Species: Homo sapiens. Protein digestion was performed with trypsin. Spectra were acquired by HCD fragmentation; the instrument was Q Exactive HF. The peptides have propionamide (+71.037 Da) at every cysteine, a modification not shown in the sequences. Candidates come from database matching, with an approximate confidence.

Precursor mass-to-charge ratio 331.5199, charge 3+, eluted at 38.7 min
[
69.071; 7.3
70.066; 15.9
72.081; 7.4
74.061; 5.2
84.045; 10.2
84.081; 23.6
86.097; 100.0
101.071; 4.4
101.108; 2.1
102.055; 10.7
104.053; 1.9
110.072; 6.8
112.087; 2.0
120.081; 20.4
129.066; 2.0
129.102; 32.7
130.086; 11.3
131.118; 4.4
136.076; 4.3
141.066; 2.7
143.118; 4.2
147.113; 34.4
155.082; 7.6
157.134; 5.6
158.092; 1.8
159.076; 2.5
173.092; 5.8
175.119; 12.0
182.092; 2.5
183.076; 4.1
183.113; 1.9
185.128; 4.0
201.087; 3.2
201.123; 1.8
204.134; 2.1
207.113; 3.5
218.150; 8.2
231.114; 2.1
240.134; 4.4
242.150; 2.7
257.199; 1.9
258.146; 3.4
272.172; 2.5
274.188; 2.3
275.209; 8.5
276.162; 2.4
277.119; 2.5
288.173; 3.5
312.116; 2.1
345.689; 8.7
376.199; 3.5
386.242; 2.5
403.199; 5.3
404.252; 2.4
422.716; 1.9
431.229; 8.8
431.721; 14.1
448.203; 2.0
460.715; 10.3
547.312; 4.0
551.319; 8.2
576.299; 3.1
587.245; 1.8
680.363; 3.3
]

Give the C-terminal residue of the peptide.
K, that is, lysine.

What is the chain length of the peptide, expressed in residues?
Peptide length = 8 residues.

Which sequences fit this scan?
{"IQAEFEKK": 0.99}

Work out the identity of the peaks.
74.061 y1^2, 84.045 Imm-E-H2O, 84.081 Imm-K-NH3, 86.097 Imm-L/I, 101.071 Imm-Q, 101.108 Imm-K, 102.055 Imm-E, 120.081 Imm-F, 129.102 y1-H2O, 130.086 y1-NH3, 147.113 y1, 173.092 int(AE-CO), 183.076 int(AE-H2O), 201.087 int(AE), 240.134 int(EK-H2O), 242.150 b2, 257.199 y2-H2O, 258.146 int(EK), 275.209 y2, 276.162 y4^2, 277.119 int(EF), 376.199 y6^2, 386.242 y3-H2O, 404.252 y3, 431.229 y7-H2O^2, 431.721 y7-NH3^2, 551.319 y4, 680.363 y5

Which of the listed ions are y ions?
y1, y2, y3, y4, y5 and y6.

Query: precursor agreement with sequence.
Theoretical m/z = 331.5186, thus error = +4.0 ppm.